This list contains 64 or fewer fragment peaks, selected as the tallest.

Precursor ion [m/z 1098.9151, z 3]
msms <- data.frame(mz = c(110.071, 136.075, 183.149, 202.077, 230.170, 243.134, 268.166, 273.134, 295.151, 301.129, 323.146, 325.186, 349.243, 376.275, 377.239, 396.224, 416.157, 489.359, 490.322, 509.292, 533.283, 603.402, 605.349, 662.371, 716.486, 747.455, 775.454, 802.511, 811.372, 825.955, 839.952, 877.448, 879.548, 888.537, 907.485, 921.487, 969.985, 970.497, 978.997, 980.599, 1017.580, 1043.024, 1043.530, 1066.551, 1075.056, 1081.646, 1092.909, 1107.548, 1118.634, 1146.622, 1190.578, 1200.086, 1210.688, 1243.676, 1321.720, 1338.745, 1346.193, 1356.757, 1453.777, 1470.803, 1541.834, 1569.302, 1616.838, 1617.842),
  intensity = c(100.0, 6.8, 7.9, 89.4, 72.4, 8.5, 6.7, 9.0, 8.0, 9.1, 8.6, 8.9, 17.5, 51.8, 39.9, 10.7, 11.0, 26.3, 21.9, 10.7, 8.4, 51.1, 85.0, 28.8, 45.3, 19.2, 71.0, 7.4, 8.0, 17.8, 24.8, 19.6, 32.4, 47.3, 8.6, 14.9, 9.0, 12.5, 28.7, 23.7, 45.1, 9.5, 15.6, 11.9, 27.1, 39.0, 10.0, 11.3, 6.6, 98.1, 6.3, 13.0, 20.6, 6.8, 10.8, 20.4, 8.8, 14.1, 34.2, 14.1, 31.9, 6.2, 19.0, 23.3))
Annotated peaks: 376.275 [y1]; 489.359 [y2]; 603.402 [y3]; 716.486 [y4]; 879.548 [y5]; 980.599 [y6]; 1081.646 [y7]; 1210.688 [y8]; 1338.745 [y9]; 1453.777 [y10]; 1616.838 [y11]; 877.448 [y12++]; 969.985 [y15++]; 1075.056 [y17++]; 377.239 [b1]; 490.322 [b2]; 605.349 [b3]; 662.371 [b4]; 775.454 [b5]; 888.537 [b6]; 1017.580 [b7]; 1146.622 [b8]; 1243.676 [b9]; 1356.757 [b10]; 1470.803 [b12]; 1541.834 [b13]; 839.952 [b14++]; 921.487 [b15++]; 978.997 [b16++]; 1043.024 [b17++]; 1107.548 [b18++]; 1321.720 [y9-NH3]; 1066.551 [y17-NH3++]; 1200.086 [b20-NH3++]; 349.243 [a1]; 747.455 [a5]; 1118.634 [a8]; 1092.909 [p-H2O+++]; 243.134 [int IE]; 268.166 [int PLG]; 273.134 [int HY-CO]; 301.129 [int HY]; 323.146 [int GGAH]; 325.186 [int PLGG]; 396.224 [int PLGGA]; 416.157 [int HYD]; 533.283 [int PLGGAH]; 110.071 [immonium H]; 136.075 [immonium Y]; 230.170 [tag ion]; 1043.530 [b17++ 13C]; 1617.842 [y11 13C]
Putative peptide: [TMT6plex]-FIDGIIEEPLGGAHYDQETTYLNLK[TMT6plex], 99%
Formula: C145[13C]8H234N32[15N]2O46
Monoisotopic mass: 3293.7226 Da
Precursor mass error: +0.3 ppm
Cleavages seen: 23 of 24
From protein: Acetyl-coenzyme A carboxylase carboxyl transferase subunit alpha (accA, A0A411DHZ3)
Neutral mass: 3293.723 Da

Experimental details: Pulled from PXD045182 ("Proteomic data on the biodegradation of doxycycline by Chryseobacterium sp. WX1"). The sample originates from Chryseobacterium sp. P567. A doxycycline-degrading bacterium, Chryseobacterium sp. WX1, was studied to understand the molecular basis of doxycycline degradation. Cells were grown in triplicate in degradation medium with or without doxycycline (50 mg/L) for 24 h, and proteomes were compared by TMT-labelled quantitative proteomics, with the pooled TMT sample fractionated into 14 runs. Sample details: strain: WX1; material: cells; time: 24 h; medium: doxycycline degradation medium. The digestion used trypsin. Mass spectrometer: Orbitrap Exploris 480. Fragmentation method: HCD.